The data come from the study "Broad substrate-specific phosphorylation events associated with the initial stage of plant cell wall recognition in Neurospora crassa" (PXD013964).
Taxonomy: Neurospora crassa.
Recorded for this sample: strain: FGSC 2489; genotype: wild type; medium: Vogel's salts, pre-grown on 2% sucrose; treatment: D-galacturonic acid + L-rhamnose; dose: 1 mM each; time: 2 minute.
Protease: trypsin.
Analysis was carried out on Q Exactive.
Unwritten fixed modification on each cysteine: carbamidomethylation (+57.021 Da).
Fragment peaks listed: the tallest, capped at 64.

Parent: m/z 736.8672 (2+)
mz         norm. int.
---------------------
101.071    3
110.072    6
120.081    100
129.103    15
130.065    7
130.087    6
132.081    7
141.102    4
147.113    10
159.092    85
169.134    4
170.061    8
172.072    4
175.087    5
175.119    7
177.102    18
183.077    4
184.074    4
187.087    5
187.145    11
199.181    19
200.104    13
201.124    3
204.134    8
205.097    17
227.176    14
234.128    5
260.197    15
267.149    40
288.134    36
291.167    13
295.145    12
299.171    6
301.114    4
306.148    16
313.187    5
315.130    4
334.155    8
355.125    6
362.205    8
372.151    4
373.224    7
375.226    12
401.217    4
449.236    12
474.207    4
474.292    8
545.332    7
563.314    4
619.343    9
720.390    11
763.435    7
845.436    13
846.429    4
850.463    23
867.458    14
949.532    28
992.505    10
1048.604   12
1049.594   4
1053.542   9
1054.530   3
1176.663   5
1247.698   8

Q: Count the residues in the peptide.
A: 12 residues.

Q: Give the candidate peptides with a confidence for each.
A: FFWFGNEAVDLK
Chance of being right: 0.99

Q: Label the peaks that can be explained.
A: y1+ = 147.113 | y2+ = 260.197 | y3+ = 375.226 | y4+ = 474.292 | y5+ = 545.332 | y8+ = 845.436 | y9+ = 992.505 | b2+ = 295.145 | y1-H2O+ = 129.103 | y1-NH3+ = 130.087 | a2+ = 267.149 | internal-GN = 172.072 | internal-FG-CO = 177.102 | internal-FG = 205.097 | internal-GNE = 301.114 | internal-NEA = 315.130 | internal-FW = 334.155 | internal-GNEA = 372.151 | imm(F) = 120.081 | imm(W) = 159.092

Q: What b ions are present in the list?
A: b2.

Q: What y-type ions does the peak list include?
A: y1, y2, y3, y4, y5, y8 and y9.